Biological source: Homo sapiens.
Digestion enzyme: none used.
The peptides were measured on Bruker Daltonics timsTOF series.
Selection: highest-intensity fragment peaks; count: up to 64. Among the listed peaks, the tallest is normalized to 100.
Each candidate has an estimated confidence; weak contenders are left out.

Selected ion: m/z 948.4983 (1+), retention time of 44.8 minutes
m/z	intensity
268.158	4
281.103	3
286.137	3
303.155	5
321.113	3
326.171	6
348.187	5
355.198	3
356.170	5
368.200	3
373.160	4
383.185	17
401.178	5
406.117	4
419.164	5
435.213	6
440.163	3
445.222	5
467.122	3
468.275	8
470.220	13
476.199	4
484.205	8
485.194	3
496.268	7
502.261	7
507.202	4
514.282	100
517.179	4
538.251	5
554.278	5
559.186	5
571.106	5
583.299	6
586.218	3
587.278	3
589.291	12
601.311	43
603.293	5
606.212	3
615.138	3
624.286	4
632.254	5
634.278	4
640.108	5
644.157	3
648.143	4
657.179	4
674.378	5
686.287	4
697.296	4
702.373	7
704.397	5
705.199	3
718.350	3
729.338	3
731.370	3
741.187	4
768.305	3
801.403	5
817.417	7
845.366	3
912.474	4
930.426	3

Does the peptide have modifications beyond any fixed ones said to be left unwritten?
Negative.

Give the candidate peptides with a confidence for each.
YAISPGLDI
Chance of being right: 99%

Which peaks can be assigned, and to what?
y5 at 514.28 | y6 at 601.31 | b3 at 348.19 | b6 at 589.29 | b7 at 702.37 | y5-H2O at 496.27 | y6-H2O at 583.30 | a7 at 674.38 | internal-PGL at 268.16 | internal-GLD at 286.14 | internal-ISPG at 355.20 | internal-PGLD at 383.19